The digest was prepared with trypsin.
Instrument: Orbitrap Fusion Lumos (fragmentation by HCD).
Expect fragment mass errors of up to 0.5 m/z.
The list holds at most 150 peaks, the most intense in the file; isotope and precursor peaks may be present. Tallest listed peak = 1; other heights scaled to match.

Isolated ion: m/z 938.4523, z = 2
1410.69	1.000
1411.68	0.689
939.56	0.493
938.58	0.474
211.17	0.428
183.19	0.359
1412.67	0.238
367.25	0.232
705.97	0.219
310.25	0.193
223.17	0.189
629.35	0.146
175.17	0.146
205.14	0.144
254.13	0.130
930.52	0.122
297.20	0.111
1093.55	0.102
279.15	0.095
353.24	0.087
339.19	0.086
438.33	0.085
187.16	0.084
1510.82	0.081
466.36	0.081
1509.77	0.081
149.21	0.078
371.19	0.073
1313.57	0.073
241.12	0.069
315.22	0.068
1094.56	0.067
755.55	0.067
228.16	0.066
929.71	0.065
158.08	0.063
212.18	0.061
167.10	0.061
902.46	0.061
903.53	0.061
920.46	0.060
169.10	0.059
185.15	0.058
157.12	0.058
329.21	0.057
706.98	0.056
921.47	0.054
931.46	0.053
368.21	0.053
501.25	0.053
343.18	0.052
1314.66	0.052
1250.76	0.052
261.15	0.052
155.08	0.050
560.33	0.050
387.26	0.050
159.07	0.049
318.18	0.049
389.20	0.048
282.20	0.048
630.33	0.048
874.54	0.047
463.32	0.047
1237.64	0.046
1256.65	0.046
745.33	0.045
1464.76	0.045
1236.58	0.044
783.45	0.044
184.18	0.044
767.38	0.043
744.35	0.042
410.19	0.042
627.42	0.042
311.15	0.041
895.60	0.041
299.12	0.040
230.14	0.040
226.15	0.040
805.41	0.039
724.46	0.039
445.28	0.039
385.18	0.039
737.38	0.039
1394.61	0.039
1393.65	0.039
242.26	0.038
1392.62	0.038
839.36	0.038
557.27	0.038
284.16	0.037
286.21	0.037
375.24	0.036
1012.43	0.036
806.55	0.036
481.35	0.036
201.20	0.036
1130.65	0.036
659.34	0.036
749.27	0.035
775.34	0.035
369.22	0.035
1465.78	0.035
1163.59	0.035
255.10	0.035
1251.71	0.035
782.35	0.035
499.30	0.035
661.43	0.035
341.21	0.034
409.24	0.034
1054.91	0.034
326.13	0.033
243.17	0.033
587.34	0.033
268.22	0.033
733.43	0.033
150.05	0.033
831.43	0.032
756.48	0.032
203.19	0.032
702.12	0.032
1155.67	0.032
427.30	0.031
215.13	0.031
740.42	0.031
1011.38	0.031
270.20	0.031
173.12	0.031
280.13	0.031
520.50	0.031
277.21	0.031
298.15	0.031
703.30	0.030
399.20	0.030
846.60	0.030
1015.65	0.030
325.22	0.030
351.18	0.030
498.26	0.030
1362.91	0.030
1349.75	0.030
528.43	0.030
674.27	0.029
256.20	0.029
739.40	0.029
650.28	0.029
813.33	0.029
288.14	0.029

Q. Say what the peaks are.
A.
175.17 y1 +R
387.26 y3 +PD
501.25 y4 +N
629.35 y5 +Q
744.35 y6 +D
930.52 y8 +GE
1093.55 y9 +Y
1256.65 y10 +Y
1313.57 y11 +G
1410.69 y12 +P
705.97 y12++
1509.77 y13 +V
254.13 b3 +GVP
367.25 b4 +I
466.36 b5 +V
783.45 b8 +PGY
1392.62 y12-H2O
1393.65 y12-NH3
226.15 a3
339.19 a4
438.33 a5
368.21 b4 isotope
630.33 y5 isotope
931.46 y8 isotope
1094.56 y9 isotope
1314.66 y11 isotope
1394.61 y12-NH3 isotope
1411.68 y12 isotope
1510.82 y13 isotope

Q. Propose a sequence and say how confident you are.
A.
* GVPIVPGYYGEDQNPDR [99%]